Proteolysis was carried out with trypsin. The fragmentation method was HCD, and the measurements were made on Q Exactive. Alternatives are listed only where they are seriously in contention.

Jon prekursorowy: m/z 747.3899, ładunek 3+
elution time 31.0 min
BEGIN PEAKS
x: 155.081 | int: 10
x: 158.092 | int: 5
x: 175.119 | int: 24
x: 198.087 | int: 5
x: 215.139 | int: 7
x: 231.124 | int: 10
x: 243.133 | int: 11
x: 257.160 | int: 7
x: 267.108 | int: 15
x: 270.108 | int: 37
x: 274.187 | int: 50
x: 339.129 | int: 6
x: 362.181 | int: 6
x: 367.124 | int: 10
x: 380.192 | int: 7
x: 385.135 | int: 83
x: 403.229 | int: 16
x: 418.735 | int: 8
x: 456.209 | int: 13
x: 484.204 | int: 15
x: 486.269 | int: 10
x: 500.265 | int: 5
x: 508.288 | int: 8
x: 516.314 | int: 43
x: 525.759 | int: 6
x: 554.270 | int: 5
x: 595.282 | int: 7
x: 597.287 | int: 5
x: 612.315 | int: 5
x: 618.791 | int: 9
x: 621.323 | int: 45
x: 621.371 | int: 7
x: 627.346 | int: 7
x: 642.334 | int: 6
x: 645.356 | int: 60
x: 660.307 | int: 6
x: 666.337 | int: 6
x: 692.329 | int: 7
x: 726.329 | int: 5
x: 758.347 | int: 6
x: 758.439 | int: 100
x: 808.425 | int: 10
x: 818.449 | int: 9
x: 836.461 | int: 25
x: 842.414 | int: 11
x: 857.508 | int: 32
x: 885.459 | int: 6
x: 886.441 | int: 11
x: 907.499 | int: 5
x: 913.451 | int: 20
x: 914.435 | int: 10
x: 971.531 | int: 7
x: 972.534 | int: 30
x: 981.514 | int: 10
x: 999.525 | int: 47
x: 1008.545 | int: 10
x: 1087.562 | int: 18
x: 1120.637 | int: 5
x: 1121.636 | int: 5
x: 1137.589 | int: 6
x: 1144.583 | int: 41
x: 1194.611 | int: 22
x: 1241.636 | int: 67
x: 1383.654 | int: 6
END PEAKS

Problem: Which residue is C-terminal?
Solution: Arginine [R].

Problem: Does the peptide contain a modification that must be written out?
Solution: No, none.

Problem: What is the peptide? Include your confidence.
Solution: IKHEIGSAYPGDDVLEIEVR
How sure: 99%

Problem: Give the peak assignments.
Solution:
mz,ion
175.119,y(1)
274.187,y(2)
403.229,y(3)
516.314,y(4)
645.356,y(5)
758.439,y(6)
857.508,y(7)
972.534,y(8)
1087.562,y(9)
1144.583,y(10)
1241.636,y(11)
621.323,y(11)^2
508.288,b(4)
621.371,b(5)
836.461,b(8)
418.735,b(8)^2
999.525,b(9)
500.265,b(9)^2
1383.654,b(13)
692.329,b(13)^2
158.092,y(1)-17
257.160,y(2)-17
627.346,y(5)-18
612.315,y(11)-18^2
818.449,b(8)-18
981.514,b(9)-18
971.531,a(9)
155.081,internal-PG
215.139,internal-EI-28
243.133,internal-EI
267.108,internal-HE
270.108,internal-PGD
362.181,internal-HEI-18
380.192,internal-HEI
385.135,internal-PGDD
484.204,internal-PGDDV
597.287,internal-PGDDVL

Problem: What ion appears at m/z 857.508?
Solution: The m/z 857.508 peak is y(7), meaning the last 7 residues (VLEIEVR), charge 1+.

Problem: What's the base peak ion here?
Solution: m/z: 758.439 | Ion: y(6) | Description: the last 6 residues (LEIEVR), charge 1+

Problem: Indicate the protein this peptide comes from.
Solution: Cell shape-determining protein MreB (mreB, B6EM87), residues 218 to 237.